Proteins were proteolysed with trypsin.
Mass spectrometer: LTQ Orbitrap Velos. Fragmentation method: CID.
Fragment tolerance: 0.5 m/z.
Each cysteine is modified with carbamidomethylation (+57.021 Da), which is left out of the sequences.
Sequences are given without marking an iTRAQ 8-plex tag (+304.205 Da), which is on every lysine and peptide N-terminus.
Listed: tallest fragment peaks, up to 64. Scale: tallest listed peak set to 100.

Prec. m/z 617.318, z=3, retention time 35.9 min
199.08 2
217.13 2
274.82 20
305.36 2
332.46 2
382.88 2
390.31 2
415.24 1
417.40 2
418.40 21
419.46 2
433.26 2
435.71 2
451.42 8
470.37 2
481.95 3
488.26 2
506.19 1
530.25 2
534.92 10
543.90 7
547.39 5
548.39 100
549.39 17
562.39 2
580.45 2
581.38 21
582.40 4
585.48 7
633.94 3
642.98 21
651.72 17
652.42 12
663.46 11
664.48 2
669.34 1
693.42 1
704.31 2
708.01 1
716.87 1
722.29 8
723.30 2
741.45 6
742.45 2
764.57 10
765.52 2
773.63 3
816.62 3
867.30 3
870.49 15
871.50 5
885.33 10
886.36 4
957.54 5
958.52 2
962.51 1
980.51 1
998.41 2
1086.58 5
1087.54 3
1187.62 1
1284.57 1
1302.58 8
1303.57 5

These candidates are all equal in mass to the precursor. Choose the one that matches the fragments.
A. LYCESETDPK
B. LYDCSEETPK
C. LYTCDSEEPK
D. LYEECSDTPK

A = LYCESETDPK.

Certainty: 0.99
Assignments: 451.42 (y1), 548.39 (y2), 274.82 (y2^2), 663.46 (y3), 332.46 (y3^2), 764.57 (y4), 418.40 (b1), 581.38 (b2), 741.45 (b3), 870.49 (b4), 957.54 (b5), 1086.58 (b6), 543.90 (b6^2), 1187.62 (b7), 1302.58 (b8), 651.72 (b8^2), 481.95 (y6-H2O^2), 534.92 (b6-H2O^2), 585.48 (b7-H2O^2), 642.98 (b8-H2O^2), 419.46 (b1 iso1), 549.39 (y2 iso1), 582.40 (b2 iso1), 664.48 (y3 iso1), 742.45 (b3 iso1), 765.52 (y4 iso1), 871.50 (b4 iso1), 958.52 (b5 iso1), 1087.54 (b6 iso1), 1303.57 (b8 iso1)